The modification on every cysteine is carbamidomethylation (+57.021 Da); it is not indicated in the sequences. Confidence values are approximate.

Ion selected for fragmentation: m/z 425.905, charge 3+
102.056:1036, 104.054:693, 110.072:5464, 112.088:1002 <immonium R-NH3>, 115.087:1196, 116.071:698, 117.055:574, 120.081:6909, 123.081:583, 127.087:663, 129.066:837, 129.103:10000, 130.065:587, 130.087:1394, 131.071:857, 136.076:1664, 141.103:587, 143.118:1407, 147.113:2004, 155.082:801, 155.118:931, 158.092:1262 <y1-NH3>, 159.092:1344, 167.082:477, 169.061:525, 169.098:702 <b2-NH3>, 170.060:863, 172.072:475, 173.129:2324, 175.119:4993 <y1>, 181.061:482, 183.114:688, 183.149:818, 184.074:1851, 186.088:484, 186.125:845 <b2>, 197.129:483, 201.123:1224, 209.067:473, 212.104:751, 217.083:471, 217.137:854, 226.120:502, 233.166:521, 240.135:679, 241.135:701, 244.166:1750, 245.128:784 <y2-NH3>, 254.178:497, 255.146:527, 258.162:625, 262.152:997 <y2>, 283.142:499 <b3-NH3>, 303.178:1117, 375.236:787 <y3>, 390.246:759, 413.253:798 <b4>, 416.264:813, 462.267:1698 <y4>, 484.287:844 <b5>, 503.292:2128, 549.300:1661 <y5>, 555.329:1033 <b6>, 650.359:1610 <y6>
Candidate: KGNLAAATSSLSR
Posterior probability: 0.99
Mods: none | Share of listed intensity explained: 23% | Bond coverage: 10 of 12 | From protein: MFS monosaccharide transporter (hgt-1, Q7S0I5) | Location: 237-249 | Measured neutral mass: 1274.693 Da

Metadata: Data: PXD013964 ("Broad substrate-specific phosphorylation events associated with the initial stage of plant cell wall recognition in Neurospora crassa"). The sample is from Neurospora crassa. Digestion protease: trypsin. Tandem mass spectra were obtained on Q Exactive.